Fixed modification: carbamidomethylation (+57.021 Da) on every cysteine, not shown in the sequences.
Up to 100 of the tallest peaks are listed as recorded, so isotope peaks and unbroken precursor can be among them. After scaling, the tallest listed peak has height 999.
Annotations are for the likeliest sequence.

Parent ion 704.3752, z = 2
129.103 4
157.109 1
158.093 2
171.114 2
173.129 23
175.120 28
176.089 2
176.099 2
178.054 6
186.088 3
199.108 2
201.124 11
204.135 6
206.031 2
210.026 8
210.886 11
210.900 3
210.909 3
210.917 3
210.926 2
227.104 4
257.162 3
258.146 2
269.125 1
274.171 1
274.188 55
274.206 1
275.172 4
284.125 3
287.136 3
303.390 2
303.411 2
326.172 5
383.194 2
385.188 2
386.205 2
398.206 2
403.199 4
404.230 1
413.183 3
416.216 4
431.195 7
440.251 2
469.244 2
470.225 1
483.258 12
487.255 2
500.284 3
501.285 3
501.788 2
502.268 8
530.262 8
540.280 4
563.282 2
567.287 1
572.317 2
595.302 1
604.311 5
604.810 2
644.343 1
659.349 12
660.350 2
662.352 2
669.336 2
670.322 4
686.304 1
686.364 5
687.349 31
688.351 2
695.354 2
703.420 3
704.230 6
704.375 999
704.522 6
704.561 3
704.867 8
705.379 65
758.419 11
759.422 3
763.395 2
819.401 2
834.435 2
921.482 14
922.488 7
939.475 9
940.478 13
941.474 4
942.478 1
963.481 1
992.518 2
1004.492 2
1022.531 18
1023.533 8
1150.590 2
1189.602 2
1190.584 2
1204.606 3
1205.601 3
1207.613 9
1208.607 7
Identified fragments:
m/z 204.135: y2
m/z 416.216: y4
m/z 572.317: y5
m/z 659.349: y6
m/z 758.419: y7
m/z 921.482: y8
m/z 1022.531: y9
m/z 1150.590: y10
m/z 1207.613: y11
m/z 604.311: y11++
m/z 201.124: b2
m/z 258.146: b3
m/z 386.205: b4
m/z 487.255: b5
m/z 992.518: b9
m/z 1204.606: b11
m/z 129.103: y1-H2O
m/z 398.206: y4-H2O
m/z 567.287: y10-NH3++
m/z 1189.602: y11-H2O
m/z 1190.584: y11-NH3
m/z 595.302: y11-H2O++
m/z 469.244: b5-H2O
m/z 470.225: b5-NH3
m/z 173.129: a2
m/z 269.125: int. GQT-H2O
m/z 287.136: int. GQT
m/z 604.810: y11++ iso1
m/z 660.350: y6 iso1
m/z 759.422: y7 iso1
m/z 922.488: y8 iso1
m/z 1023.533: y9 iso1
m/z 1205.601: b11 iso1
m/z 1208.607: y11 iso1
Match: SLGQTYVSRPDGK (high, 90%)
Modifications: none; Calculated monoisotopic mass: 1406.7154 Da; Share of listed intensity explained: 11%; Bonds covered: 9 of 12; Precursor neutral mass: 1406.736 Da; Stretches of unproven order: S1-L2, P10-D11, G12-K13

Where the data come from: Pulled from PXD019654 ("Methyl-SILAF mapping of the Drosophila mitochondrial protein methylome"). The biological material was derived from Drosophila melanogaster. The digestion used trypsin. The experiment used HCD for fragmentation.